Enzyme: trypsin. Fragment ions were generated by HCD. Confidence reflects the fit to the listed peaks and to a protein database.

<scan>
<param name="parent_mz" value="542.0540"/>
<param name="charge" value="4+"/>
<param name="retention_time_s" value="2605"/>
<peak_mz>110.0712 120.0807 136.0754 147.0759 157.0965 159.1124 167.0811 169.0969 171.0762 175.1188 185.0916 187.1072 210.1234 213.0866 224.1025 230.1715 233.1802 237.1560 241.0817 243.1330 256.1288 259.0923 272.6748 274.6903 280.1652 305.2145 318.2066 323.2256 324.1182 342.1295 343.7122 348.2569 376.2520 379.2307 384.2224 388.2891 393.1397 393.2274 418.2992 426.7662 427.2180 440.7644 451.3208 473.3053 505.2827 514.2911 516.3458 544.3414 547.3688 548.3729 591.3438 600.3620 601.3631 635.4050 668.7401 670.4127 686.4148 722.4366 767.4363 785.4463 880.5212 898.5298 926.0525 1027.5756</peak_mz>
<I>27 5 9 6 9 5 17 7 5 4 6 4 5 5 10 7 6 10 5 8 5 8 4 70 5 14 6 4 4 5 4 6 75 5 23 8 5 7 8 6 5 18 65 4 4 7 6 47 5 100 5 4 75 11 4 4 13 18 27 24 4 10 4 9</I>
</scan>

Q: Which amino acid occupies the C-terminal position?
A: Lysine, symbol K.

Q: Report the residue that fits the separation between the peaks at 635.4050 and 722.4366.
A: The step is 87.0316; serine (S) has residue mass 87.0320 and matches it.

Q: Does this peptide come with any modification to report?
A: Yes, report a TMTpro tag on the N-terminus and a TMTpro tag on K16.

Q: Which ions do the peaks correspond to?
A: 451.3208: y1 | 548.3729: y2 | 274.6903: y2^2+ | 635.4050: y3 | 318.2066: y3^2+ | 722.4366: y4 | 376.2520: b1 | 473.3053: b2 | 544.3414: b3 | 601.3631: b4 | 785.4463: b6 | 898.5298: b7 | 1027.5756: b8 | 767.4363: b6-H2O | 880.5212: b7-H2O | 348.2569: a1 | 516.3458: a3 | 157.0965: int PS-CO | 159.1124: int SV-CO | 167.0811: int PS-H2O | 169.0969: int PA | 185.0916: int PS | 187.1072: int SV | 241.0817: int EE-H2O | 243.1330: int LE | 259.0923: int EE | 427.2180: int PSLE | 305.2145: cleaved tag

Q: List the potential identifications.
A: [TMTpro]-APAGPSLEETSVSSPK[TMTpro]
Confidence in the match: 99%

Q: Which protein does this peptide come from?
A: HEAT repeat-containing protein 6 (HEATR6, Q6AI08), residues 630 to 645.

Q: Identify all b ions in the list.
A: b1, b2, b3, b4, b6, b7 and b8.

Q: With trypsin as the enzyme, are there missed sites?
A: Zero.